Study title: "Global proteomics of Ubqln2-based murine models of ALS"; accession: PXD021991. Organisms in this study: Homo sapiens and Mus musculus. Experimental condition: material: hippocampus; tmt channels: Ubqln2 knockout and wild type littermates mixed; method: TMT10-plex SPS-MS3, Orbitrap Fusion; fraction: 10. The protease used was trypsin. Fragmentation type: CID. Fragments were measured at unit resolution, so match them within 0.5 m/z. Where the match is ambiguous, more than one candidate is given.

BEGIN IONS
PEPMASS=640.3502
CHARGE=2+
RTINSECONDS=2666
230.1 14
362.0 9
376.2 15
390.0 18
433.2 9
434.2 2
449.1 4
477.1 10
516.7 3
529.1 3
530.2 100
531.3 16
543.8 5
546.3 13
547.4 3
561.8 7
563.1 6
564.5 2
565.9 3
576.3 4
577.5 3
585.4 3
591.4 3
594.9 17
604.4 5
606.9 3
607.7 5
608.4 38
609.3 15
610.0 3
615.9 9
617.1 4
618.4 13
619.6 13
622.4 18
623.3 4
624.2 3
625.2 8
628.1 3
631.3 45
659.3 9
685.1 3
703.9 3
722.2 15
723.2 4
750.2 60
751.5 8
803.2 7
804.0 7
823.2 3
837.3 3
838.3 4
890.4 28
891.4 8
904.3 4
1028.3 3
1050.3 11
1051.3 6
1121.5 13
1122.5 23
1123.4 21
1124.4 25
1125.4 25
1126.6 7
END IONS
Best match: (+229.16)-C(+57.02)SC(+57.02)LPGK(+229.16), probability 0.90
Theoretical neutral mass: 1278.6830 Da
Mass error: +2.2 ppm
Share of listed intensity explained: 45%
Backbone bonds with an ion: 5 of 6
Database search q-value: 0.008
Fragment matches:
| m/z | ion |
|---|---|
| 362.0 | a1 |
| 376.2 | y1 |
| 390.0 | b1 |
| 433.2 | y2 |
| 434.2 | y2 isotope |
| 449.1 | a2 |
| 477.1 | b2 |
| 530.2 | y3 |
| 531.3 | y3 isotope |
| 631.3 | prec-H2O++ |
| 722.2 | a4 |
| 750.2 | b4 |
| 890.4 | y6 |
| 891.4 | y6 isotope |
| 904.3 | b6 |